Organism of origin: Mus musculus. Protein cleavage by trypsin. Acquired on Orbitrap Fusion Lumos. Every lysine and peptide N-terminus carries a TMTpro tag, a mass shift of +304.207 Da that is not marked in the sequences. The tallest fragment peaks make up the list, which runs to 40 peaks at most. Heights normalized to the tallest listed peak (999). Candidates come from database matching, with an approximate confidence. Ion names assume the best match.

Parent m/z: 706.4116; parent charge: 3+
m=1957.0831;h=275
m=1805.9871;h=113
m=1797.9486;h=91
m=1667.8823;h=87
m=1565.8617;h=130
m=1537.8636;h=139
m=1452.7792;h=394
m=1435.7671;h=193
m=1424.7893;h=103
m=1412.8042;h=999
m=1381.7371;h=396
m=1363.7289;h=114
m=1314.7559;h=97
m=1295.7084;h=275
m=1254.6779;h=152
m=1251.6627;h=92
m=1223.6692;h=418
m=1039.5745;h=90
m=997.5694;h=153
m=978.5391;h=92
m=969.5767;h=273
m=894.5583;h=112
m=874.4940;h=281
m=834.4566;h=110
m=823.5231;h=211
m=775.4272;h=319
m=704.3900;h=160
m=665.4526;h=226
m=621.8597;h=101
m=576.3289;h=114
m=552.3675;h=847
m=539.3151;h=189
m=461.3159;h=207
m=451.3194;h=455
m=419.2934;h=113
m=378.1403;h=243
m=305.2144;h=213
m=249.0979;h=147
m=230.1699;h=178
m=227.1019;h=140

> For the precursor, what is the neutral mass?
M = (m/z − 1.00728) × 3 = 2116.213 Da.

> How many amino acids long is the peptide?
15 residues long.

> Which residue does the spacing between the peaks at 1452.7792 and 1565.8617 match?
Gap: 113.0825 | Match: leucine or isoleucine (L/I) | Residue mass: 113.0841

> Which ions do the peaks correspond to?
227.1019,int(PE)
305.2144,intact tag
451.3194,y1
461.3159,b1
552.3675,y2
665.4526,y3
823.5231,y5
894.5583,y6
969.5767,a7
997.5694,b7
1223.6692,b9
1363.7289,b11-H2O
1381.7371,b11
1424.7893,a12
1452.7792,b12
1537.8636,a13
1565.8617,b13

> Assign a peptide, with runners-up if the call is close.
1. RPGPPSTPEASAITK (0.99)

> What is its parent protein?
Titin (Ttn, A2ASS6), residues 26690 to 26704.